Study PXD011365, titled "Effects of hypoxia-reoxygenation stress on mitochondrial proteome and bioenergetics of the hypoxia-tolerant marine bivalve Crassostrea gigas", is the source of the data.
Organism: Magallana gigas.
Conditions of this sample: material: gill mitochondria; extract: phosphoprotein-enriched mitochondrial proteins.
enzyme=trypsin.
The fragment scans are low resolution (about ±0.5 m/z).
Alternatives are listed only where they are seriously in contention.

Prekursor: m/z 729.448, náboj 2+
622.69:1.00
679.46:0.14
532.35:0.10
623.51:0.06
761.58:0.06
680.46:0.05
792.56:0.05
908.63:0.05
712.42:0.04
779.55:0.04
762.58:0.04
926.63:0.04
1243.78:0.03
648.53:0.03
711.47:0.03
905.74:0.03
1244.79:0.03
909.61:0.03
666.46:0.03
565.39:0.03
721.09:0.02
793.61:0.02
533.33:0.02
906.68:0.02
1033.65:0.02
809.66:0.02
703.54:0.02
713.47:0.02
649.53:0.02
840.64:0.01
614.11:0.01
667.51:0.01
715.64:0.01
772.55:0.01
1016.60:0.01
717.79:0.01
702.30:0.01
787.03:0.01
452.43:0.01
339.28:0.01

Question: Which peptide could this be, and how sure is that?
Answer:
  TIPLQILFPLFR 99%

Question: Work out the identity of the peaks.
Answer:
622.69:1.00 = y10²⁺
679.46:0.14 = y5
532.35:0.10 = y4
623.51:0.06 = none
761.58:0.06 = b7-H2O
680.46:0.05 = y5 isotope
792.56:0.05 = y6
908.63:0.05 = b8-H2O
712.42:0.04 = none
779.55:0.04 = b7
762.58:0.04 = none
926.63:0.04 = b8
1243.78:0.03 = y10
648.53:0.03 = b6-H2O
711.47:0.03 = none
905.74:0.03 = y7
1244.79:0.03 = y10 isotope
909.61:0.03 = none
666.46:0.03 = b6
565.39:0.03 = none
721.09:0.02 = none
793.61:0.02 = y6 isotope
533.33:0.02 = y4 isotope
906.68:0.02 = y7 isotope
1033.65:0.02 = none
809.66:0.02 = none
703.54:0.02 = none
713.47:0.02 = none
649.53:0.02 = none
840.64:0.01 = none
614.11:0.01 = none
667.51:0.01 = b6 isotope
715.64:0.01 = none
772.55:0.01 = none
1016.60:0.01 = none
717.79:0.01 = none
702.30:0.01 = none
787.03:0.01 = none
452.43:0.01 = none
339.28:0.01 = none

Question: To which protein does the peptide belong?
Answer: Palmitoyltransferase (A0A8W8I3Q2), residues 275 to 286.

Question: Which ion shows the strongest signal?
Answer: The ion y10²⁺ accounts for m/z 622.69: the last 10 residues (PLQILFPLFR), charge 2+.

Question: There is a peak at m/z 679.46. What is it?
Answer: The peak at m/z 679.46 is y5: the last 5 residues (FPLFR), charge 1+.